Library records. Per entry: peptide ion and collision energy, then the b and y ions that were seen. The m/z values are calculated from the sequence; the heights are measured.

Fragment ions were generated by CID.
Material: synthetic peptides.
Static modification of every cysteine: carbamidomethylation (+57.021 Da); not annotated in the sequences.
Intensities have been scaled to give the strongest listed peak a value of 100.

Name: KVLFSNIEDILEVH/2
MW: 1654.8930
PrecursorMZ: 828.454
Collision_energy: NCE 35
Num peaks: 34
255.145 12 y2+
341.255 6 b3+
384.188 14 y3+
427.716 1 y7++
488.323 13 b4+
497.272 19 y4+
523.779 2 b9++
541.280 2 y9++
575.355 10 b5+
580.322 5 b10++
584.796 1 y10++
610.356 41 y5+
636.864 4 b11++
658.330 3 y11++
689.398 16 b6+
701.385 8 b12++
714.872 5 y12++
725.383 22 y6+
750.919 3 b13++
764.406 6 y13++
802.482 23 b7+
854.425 36 y7+
931.525 16 b8+
967.509 22 y8+
1046.552 60 b9+
1081.552 22 y9+
1159.636 32 b10+
1168.584 55 y10+
1272.720 31 b11+
1315.653 39 y11+
1401.762 56 b12+
1428.737 38 y12+
1500.831 100 b13+
1527.805 11 y13+

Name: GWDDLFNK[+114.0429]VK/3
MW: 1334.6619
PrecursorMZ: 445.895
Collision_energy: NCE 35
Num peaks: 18
147.113 3 y1+
244.108 31 b2+
244.663 4 y3++
246.181 9 y2+
301.685 5 y4++
359.135 3 b3+
375.219 7 y5++
431.761 6 y6++
474.162 3 b4+
488.319 7 y3+
489.274 12 y7++
545.751 5 b8++
546.788 100 y8++
587.246 16 b5+
595.285 2 b9++
602.362 18 y4+
734.314 2 b6+
749.430 5 y5+

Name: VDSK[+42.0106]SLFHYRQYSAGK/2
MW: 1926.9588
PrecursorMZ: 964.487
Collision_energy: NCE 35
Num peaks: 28
362.203 3 y4+
525.267 3 y5+
628.812 1 y10++
638.328 1 b10++
653.325 1 y6+
672.356 1 b6+
685.354 1 y11++
702.357 4 b11++
728.870 3 y12++
783.889 4 b12++
809.426 10 y7+
813.923 3 y13++
819.425 3 b7+
827.405 9 b13++
857.439 100 y14++
862.923 15 b14++
891.434 16 b15++
914.952 4 y15++
956.484 14 b8+
972.490 7 y8+
1109.549 17 y9+
1119.547 6 b9+
1256.617 9 y10+
1275.648 3 b10+
1369.701 3 y11+
1403.707 2 b11+
1456.733 4 y12+
1566.770 4 b12+

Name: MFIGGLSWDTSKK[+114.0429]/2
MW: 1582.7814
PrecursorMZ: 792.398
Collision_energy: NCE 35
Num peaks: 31
261.156 17 y1+
279.116 22 b2+
389.251 13 y2+
392.200 10 b3+
439.722 2 y6++
449.222 4 b4+
476.283 15 y3+
483.238 2 y7++
506.243 15 b5+
539.780 1 y8++
568.291 4 y9++
577.330 31 y4+
596.801 12 y10++
619.327 20 b6+
653.344 79 y11++
662.324 4 b12++
692.357 50 y5+
706.359 12 b7+
726.878 17 y12++
878.437 51 y6+
892.439 8 b8+
965.469 100 y7+
1007.466 15 b9+
1078.553 16 y8+
1108.513 6 b10+
1135.574 27 y9+
1192.596 69 y10+
1195.545 5 b11+
1305.680 15 y11+
1323.640 19 b12+
1452.748 1 y12+

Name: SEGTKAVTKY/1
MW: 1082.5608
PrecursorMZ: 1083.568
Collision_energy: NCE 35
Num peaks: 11
375.151 5 b4+
503.246 14 b5+
510.292 4 y4+
574.283 25 b6+
581.329 9 y5+
673.352 68 b7+
709.424 4 y6+
774.399 45 b8+
810.472 2 y7+
867.493 28 y8+
902.494 100 b9+

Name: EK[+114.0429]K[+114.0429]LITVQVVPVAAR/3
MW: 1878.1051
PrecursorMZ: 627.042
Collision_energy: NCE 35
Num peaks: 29
257.161 6 y5++
306.695 2 y6++
317.193 2 y3+
356.229 1 y7++
372.188 2 b2+
416.262 2 y4+
420.259 6 y8++
420.751 3 b5++
469.793 5 y9++
471.274 1 b6++
513.314 100 y5+
520.317 13 y10++
576.859 5 y11++
584.838 11 b8++
612.383 58 y6+
614.326 4 b3+
634.372 6 b9++
683.906 22 b10++
711.451 38 y7+
727.410 2 b4+
754.470 4 y13++
817.485 2 b13++
839.510 34 y8+
840.494 25 b5+
875.539 1 y14++
938.578 2 y9+
941.541 3 b6+
1039.626 2 y10+
1040.610 5 b7+

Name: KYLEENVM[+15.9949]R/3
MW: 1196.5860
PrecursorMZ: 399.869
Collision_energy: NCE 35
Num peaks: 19
146.586 2 b2++
175.119 10 y1+
211.115 12 y3++
267.650 6 b4++
268.136 20 y4++
292.166 6 b2+
322.154 100 y2+
332.171 20 b5++
389.193 30 b6++
405.250 10 b3+
421.223 30 y3+
438.727 42 b7++
453.721 2 y7++
512.244 6 b8++
534.292 54 b4+
535.266 30 y4+
663.335 8 b5+
664.308 4 y5+
777.378 16 b6+

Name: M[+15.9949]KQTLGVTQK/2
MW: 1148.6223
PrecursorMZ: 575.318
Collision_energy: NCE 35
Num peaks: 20
275.171 4 y2+
276.138 31 b2+
323.200 4 y6++
376.219 47 y3+
387.713 4 b7++
404.196 24 b3+
438.236 2 b8++
475.287 9 y4+
502.266 16 b9++
505.244 7 b4+
532.309 73 y5+
618.328 24 b5+
645.393 31 y6+
675.349 4 b6+
746.441 100 y7+
774.418 31 b7+
874.499 89 y8+
875.466 47 b8+
1002.594 4 y9+
1003.524 16 b9+

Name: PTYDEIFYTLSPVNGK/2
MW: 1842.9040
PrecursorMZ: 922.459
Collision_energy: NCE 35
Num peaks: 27
318.177 14 y3+
362.171 3 b3+
408.235 3 y8++
417.246 3 y4+
477.198 32 b4+
514.298 93 y5+
601.330 100 y6+
606.241 26 b5+
684.364 3 y12++
714.414 33 y7+
719.325 40 b6+
741.877 1 y13++
815.462 76 y8+
823.409 3 y14++
866.393 31 b7+
873.933 2 y15++
978.525 66 y9+
1029.456 22 b8+
1125.594 75 y10+
1130.504 10 b9+
1238.678 16 y11+
1243.588 13 b10+
1330.620 18 b11+
1367.721 8 y12+
1482.747 4 y13+
1526.741 2 b13+
1645.811 2 y14+

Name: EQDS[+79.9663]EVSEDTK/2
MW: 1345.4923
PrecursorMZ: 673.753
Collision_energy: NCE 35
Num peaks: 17
248.160 64 y2+
258.108 36 b2+
363.187 28 y3+
373.135 22 b3+
404.190 10 y7++
487.689 23 y8++
492.230 20 y4+
545.203 44 y9++
579.262 100 y5+
609.232 25 y10++
678.330 3 y6+
768.245 5 b6+
974.371 69 y8+
984.319 25 b8+
1089.398 49 y9+
1099.346 10 b9+
1200.394 14 b10+

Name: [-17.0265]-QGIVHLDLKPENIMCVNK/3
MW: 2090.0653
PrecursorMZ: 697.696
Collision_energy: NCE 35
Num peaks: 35
260.631 1 y4++
261.156 6 y2+
360.224 4 y3+
439.715 1 y7++
504.236 1 y8++
518.272 35 b5+
520.255 13 y4+
542.811 4 b10++
552.762 96 y9++
607.332 16 b11++
616.810 12 y10++
631.356 19 b6+
651.295 32 y5+
664.354 5 b12++
673.352 42 y11++
720.896 9 b13++
730.865 20 y12++
746.383 100 b7+
764.379 13 y6+
786.416 4 b14++
787.407 62 y13++
855.937 43 y14++
859.467 57 b8+
866.431 8 b15++
878.422 31 y7+
905.471 3 y15++
915.966 10 b16++
972.987 9 b17++
987.562 38 b9+
990.524 2 y17++
1007.465 9 y8+
1104.518 77 y9+
1213.658 2 b11+
1232.613 1 y10+
1440.785 1 b13+

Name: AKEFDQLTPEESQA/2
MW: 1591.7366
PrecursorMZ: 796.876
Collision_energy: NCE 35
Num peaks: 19
305.146 1 y3+
434.188 1 y4+
476.250 2 b4+
591.277 5 b5+
644.806 2 b11++
660.284 100 y6+
688.322 2 b12++
719.336 3 b6+
752.352 21 b13++
761.331 27 y7+
832.420 25 b7+
874.415 4 y8+
933.468 95 b8+
1002.474 3 y9+
1117.501 2 y10+
1159.563 5 b10+
1288.606 7 b11+
1375.638 5 b12+
1393.612 2 y12+

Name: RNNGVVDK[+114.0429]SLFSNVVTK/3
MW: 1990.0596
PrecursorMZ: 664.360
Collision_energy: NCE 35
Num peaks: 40
248.160 6 y2+
271.151 4 b2+
280.674 1 y5++
324.190 1 y6++
347.229 9 y3+
378.193 1 b7++
385.194 5 b3+
397.724 3 y7++
442.216 7 b4+
446.297 7 y4+
454.266 3 y8++
497.782 4 y9++
499.262 10 b8++
541.284 46 b5+
542.778 16 b9++
560.340 16 y5+
599.320 24 b10++
618.851 25 y10++
640.353 67 b6+
647.372 41 y6+
672.855 3 b11++
676.364 5 y11++
716.371 5 b12++
725.899 6 y12++
755.379 35 b7+
773.392 9 b13++
775.433 4 y13++
794.441 100 y7+
803.944 11 y14++
822.926 19 b14++
860.965 7 y15++
872.460 20 b15++
907.525 30 y8+
917.987 1 y16++
922.984 12 b16++
994.557 29 y9+
997.517 4 b8+
1084.549 3 b9+
1197.633 2 b10+
1351.722 2 y11+

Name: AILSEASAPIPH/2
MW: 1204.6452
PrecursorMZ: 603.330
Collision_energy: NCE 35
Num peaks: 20
185.128 2 b2+
253.130 10 y2+
298.213 4 b3+
366.214 3 y3+
385.245 4 b4+
463.266 39 y4+
511.269 15 y10++
514.287 6 b5+
534.303 24 y5+
585.324 100 b6+
621.336 33 y6+
672.356 11 b7+
692.373 19 y7+
743.393 19 b8+
821.415 6 y8+
840.446 4 b9+
908.447 14 y9+
953.530 4 b10+
1021.531 9 y10+
1050.583 4 b11+